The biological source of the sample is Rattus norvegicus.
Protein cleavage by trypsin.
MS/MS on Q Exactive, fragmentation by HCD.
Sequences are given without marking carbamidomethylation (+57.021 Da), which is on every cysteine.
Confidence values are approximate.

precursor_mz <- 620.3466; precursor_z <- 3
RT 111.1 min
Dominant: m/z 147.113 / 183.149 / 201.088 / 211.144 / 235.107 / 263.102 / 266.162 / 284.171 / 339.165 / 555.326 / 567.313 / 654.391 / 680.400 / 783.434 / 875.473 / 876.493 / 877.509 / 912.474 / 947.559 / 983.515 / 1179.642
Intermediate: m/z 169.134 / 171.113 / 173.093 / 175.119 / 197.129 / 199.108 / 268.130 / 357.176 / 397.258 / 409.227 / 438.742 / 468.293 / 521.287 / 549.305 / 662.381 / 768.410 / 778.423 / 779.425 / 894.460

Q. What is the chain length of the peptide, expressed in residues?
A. 18 residues in total.

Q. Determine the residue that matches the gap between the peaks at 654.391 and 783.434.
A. Difference 129.043, in line with glutamine (Q) with deamidation (residue mass 129.043).

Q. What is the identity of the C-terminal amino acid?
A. Lysine, i.e. K.

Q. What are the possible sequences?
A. IPLPTSAPVAEQ[Deamidated]VSALHK
Estimated probability: 99%

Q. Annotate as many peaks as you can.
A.
* 147.113 = y1
* 284.171 = y2
* 397.258 = y3
* 468.293 = y4
* 555.326 = y5
* 654.391 = y6
* 783.434 = y7
* 912.474 = y8
* 983.515 = y9
* 1179.642 = y11
* 768.410 = y15²⁺
* 211.144 = b2
* 680.400 = b7
* 947.559 = b10
* 266.162 = y2-H2O
* 894.460 = y8-H2O
* 662.381 = b7-H2O
* 183.149 = a2
* 169.134 = internal PV-CO
* 171.113 = internal VA
* 173.093 = internal AE-CO
* 197.129 = internal PV
* 199.108 = internal PT
* 201.088 = internal AE
* 357.176 = internal PTSA
* 567.313 = internal PLPTSA

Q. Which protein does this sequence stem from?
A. Beta-ureidopropionase (Upb1, Q03248), residues 81 to 98.

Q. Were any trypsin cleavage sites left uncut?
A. Count: 0.

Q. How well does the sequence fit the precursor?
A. Theoretical m/z 620.3473; mass error -1.1 ppm.

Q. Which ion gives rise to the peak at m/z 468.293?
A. For m/z 468.293, the assignment is y4: the last 4 residues (ALHK), charge 1+.